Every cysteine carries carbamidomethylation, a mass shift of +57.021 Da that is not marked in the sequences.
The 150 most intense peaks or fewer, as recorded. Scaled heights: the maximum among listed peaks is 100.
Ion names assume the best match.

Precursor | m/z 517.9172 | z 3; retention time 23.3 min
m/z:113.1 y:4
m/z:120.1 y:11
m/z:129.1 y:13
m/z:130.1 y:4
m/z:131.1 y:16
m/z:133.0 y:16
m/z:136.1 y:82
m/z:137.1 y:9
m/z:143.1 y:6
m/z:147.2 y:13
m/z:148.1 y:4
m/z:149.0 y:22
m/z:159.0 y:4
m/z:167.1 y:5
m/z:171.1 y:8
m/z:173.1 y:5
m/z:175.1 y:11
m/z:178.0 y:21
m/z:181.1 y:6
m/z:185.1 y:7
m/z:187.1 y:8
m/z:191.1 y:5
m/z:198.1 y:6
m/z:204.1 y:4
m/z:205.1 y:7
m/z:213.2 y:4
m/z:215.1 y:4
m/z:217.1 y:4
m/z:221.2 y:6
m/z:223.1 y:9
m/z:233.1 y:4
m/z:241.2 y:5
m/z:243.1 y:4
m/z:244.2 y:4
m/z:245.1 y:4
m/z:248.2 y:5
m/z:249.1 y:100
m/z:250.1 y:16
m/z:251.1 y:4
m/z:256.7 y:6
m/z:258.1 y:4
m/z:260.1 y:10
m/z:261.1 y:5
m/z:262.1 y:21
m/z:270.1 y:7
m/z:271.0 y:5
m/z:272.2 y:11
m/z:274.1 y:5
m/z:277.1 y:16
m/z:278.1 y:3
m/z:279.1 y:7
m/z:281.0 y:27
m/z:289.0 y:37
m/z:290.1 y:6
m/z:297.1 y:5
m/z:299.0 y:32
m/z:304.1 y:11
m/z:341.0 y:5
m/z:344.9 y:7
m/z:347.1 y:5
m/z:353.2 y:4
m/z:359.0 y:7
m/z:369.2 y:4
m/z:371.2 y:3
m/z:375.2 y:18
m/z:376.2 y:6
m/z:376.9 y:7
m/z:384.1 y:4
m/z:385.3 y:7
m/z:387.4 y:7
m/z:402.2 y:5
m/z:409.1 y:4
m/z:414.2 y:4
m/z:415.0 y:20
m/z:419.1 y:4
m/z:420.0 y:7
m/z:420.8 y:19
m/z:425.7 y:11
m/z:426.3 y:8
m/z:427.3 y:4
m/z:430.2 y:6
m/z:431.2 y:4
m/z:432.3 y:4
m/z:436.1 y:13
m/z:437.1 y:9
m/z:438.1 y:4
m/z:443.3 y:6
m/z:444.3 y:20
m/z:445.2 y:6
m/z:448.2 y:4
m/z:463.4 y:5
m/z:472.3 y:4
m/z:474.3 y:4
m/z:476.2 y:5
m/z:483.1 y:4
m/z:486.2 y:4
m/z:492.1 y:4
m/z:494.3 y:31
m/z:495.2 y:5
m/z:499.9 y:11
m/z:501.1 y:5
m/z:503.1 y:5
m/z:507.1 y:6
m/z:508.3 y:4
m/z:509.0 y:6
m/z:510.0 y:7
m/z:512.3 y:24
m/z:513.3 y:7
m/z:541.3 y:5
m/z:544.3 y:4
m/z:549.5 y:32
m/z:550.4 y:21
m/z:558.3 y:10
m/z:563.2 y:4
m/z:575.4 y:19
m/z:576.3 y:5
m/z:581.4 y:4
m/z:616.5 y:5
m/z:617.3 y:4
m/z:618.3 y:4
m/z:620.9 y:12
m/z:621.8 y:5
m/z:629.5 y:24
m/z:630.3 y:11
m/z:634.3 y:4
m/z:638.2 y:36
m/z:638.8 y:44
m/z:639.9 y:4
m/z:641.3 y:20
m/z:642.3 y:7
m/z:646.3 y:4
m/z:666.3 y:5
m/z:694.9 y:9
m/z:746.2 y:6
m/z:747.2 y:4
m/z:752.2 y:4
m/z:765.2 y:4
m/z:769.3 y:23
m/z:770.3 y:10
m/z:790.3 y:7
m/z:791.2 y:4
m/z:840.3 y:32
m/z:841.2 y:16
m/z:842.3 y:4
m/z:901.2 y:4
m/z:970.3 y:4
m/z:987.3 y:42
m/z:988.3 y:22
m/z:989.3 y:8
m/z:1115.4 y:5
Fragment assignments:
a2+ 249.1
immonium Y 136.1
y8+ 987.3
y10++ 638.2
y9-H2O++ 549.5
y7+ 840.3
y8++ 494.3
y7+++ 281.0
y4+ 512.3
y6+ 769.3
y8+ iso1 988.3
y2+ 262.1
y5+ 641.3
y7++ 420.8
y3+ 375.2
y7+ iso1 841.2
b2+ 277.1
y1+ 175.1
immonium F 120.1
y6+ iso1 770.3
y9++ 558.3
y11++ 694.9
y4+ iso1 513.3
y5+ iso1 642.3
a3+ 409.1
Proposed peptide: YICQFAQEHISR
Posterior probability: 0.99
PTMs: only the fixed ones
Molecular formula: C68H102N20O20S
Monoisotopic mass: 1550.7300 Da
Error: -0.1 ppm
Share of listed intensity explained: 40%
Bonds covered: 11 of 11
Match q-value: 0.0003
Measured neutral mass: 1550.730 Da

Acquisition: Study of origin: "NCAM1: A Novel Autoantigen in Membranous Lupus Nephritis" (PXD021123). Taxonomy: Homo sapiens. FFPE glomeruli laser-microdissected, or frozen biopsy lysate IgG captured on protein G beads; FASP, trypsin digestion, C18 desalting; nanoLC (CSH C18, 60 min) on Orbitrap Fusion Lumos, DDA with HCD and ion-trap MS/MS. Sample conditions: material: frozen kidney biopsy tissue; extract: IgG co-immunoprecipitation (protein G beads). Protease used: trypsin. The mass spectrometer was Orbitrap Fusion Lumos. Fragment tolerance: 0.5 m/z.